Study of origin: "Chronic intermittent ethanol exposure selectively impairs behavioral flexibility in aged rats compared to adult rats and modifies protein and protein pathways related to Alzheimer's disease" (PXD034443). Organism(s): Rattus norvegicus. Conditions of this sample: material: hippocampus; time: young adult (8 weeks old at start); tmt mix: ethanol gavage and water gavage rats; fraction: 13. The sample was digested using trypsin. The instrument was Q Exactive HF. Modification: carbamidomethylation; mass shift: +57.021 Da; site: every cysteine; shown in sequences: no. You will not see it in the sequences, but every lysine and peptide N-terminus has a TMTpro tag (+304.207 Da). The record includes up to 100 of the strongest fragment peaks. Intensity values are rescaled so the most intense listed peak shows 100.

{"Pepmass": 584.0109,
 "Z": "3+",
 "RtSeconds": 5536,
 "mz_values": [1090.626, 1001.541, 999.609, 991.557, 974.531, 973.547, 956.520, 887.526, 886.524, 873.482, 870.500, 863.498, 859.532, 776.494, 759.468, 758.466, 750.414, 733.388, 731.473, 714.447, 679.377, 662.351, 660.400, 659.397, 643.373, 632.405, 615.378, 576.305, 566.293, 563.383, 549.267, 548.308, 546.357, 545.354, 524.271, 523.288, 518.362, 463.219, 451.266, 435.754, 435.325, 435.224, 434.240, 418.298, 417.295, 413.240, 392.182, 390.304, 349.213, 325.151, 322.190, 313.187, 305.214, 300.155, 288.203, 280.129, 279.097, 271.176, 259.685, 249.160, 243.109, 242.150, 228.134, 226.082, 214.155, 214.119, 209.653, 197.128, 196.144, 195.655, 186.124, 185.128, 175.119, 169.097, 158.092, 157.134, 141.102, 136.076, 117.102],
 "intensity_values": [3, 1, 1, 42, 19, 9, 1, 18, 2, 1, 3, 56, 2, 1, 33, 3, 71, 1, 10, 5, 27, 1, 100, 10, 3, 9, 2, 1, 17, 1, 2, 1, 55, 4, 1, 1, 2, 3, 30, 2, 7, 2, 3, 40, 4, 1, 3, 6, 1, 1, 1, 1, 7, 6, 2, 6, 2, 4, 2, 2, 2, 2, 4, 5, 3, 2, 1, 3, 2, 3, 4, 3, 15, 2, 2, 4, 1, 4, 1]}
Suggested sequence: LQNVQIALDYLR, almost certain, 99%
Modifications: only the fixed ones; Theoretical neutral mass: 1749.0110 Da; Precursor mass error: -0.1 ppm; Share of listed intensity explained: 88%; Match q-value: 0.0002; Protein match: Plectin (Plec, P30427); Position in protein: 243-254; Organism: Rattus norvegicus; Precursor neutral mass: 1749.011 Da; Order not fixed by the main ion series: none
Ions assigned:
imm(Y) 136.076
IA-28 internal 157.134
y1-17 158.092
y1 175.119
IA internal 185.128
NV-28 internal 186.124
NV internal 214.119
QI-28 internal 214.155
VQ internal 228.134
QI internal 242.150
QN internal 243.109
y2-17 271.176
DY internal 279.097
y2 288.203
ALD internal 300.155
tag ion 305.214
QIA internal 313.187
a1 390.304
LDY internal 392.182
IALD internal 413.240
b1 418.298
y3-17 434.240
y3 451.266
ALDY internal 463.219
a2 518.362
b2 546.357
y4-17 549.267
y4 566.293
a3 632.405
b3-17 643.373
b3 660.400
y5-17 662.351
y5 679.377
a4 731.473
y6-17 733.388
y6 750.414
b4 759.468
a5 859.532
y7 863.498
b5-17 870.500
b5 887.526
y8-18 973.547
y8-17 974.531
y8 991.557
y9 1090.626